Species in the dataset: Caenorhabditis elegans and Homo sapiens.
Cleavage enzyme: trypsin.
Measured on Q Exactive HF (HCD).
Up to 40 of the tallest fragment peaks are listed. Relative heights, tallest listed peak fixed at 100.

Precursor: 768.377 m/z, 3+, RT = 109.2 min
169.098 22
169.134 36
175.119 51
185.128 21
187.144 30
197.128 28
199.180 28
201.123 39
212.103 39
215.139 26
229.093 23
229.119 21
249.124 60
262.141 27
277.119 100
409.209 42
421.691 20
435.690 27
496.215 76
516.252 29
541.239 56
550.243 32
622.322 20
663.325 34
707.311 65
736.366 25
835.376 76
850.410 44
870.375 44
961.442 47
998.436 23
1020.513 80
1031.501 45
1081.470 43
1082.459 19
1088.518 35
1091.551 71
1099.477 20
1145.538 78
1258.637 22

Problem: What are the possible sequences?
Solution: AATHDPNYQTLAGLNNNVFDK [0.99]

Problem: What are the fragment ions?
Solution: 262.141 (y2), 409.209 (y3), 622.322 (y5), 736.366 (y6), 850.410 (y7), 1020.513 (y9), 1091.551 (y10), 496.215 (b5), 707.311 (b7), 870.375 (b8), 435.690 (b8 2+), 998.436 (b9), 1099.477 (b10), 550.243 (b10 2+), 1081.470 (b10-H2O), 1082.459 (b10-NH3), 541.239 (b10-H2O 2+), 185.128 (int LA), 187.144 (int TL-CO), 197.128 (int TL-H2O), 212.103 (int PN), 215.139 (int TL), 229.093 (int NN)

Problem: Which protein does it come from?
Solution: Collagen triple helix repeat protein (CELE_F42H11.1, G5EBJ0, Caenorhabditis elegans), residues 197 to 217 (not unique: other genes encoding it, 2).

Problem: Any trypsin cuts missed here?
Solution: The peptide contains none.

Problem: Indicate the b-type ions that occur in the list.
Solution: b5, b7, b8, b9 and b10.